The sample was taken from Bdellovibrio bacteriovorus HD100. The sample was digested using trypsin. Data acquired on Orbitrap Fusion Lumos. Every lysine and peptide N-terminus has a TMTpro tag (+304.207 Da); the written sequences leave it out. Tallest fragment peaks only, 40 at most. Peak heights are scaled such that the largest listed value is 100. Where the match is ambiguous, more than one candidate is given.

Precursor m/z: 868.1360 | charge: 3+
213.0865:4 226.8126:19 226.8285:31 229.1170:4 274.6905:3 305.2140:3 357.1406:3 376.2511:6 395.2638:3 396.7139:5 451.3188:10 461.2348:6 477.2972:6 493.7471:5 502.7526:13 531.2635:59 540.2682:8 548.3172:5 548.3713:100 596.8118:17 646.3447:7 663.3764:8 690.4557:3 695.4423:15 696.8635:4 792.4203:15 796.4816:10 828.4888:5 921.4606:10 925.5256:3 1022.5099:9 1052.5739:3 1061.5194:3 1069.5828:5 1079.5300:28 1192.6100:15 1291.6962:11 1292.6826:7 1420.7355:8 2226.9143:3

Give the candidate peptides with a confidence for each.
ATWEETGLVELGSETFPK
Estimated probability: 0.99

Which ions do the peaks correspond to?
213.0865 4 unknown
226.8126 19 unknown
226.8285 31 unknown
229.1170 4 VE internal
274.6905 3 y2^2+
305.2140 3 whole tag
357.1406 3 unknown
376.2511 6 b1
395.2638 3 unknown
396.7139 5 unknown
451.3188 10 y1
461.2348 6 unknown
477.2972 6 b2
493.7471 5 unknown
502.7526 13 unknown
531.2635 59 unknown
540.2682 8 unknown
548.3172 5 unknown
548.3713 100 y2
596.8118 17 unknown
646.3447 7 unknown
663.3764 8 b3
690.4557 3 unknown
695.4423 15 y3
696.8635 4 unknown
792.4203 15 b4
796.4816 10 y4
828.4888 5 unknown
921.4606 10 b5
925.5256 3 y5
1022.5099 9 b6
1052.5739 3 unknown
1061.5194 3 b7-18
1069.5828 5 y7
1079.5300 28 b7
1192.6100 15 b8
1291.6962 11 unknown
1292.6826 7 unknown
1420.7355 8 b10
2226.9143 3 unknown

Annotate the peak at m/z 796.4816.
You are looking at y4 at m/z 796.4816, which corresponds to the last 4 residues (TFPK), charge 1+.

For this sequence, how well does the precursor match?
Error +1.5 ppm vs. calculated m/z 868.1347.

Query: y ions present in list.
y1, y2, y3, y4, y5 and y7.